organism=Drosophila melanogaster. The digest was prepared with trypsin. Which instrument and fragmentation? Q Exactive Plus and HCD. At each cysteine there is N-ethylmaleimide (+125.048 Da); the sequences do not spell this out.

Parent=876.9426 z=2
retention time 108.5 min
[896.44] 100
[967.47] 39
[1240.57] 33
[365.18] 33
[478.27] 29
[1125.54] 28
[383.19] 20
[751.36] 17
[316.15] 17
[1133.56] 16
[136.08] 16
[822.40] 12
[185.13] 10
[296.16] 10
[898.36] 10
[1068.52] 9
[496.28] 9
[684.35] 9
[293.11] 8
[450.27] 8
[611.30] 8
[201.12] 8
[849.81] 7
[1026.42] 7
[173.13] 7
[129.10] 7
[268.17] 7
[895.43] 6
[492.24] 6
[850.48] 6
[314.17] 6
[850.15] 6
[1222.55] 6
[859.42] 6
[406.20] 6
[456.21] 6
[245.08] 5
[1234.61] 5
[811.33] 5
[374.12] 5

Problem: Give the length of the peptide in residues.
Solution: It contains 16 residues.

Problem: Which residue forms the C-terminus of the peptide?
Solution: Arginine, written R.

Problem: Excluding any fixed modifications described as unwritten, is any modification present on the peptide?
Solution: Yes, the peptide has a heavy SILAC label on R16.

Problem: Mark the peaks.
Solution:
185.13: y1
314.17: y2
684.35: y5
896.44: y7
967.47: y8
1068.52: y9
1125.54: y10
1240.57: y11
1222.55: y11-H2O
296.16: b3-NH3
383.19: b4-NH3
496.28: b5-NH3
611.30: b6-NH3
173.13: IS-CO internal
201.12: IS internal
316.15: SLD internal

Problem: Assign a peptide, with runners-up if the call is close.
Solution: QAISLDGTAPDQELER(+10) (probable)

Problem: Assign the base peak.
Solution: m/z 896.44, ion y7, the last 7 residues (PDQELER), charge 1+.

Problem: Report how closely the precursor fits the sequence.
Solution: Taking 876.9355 as the calculated m/z, the error equals +8.1 ppm.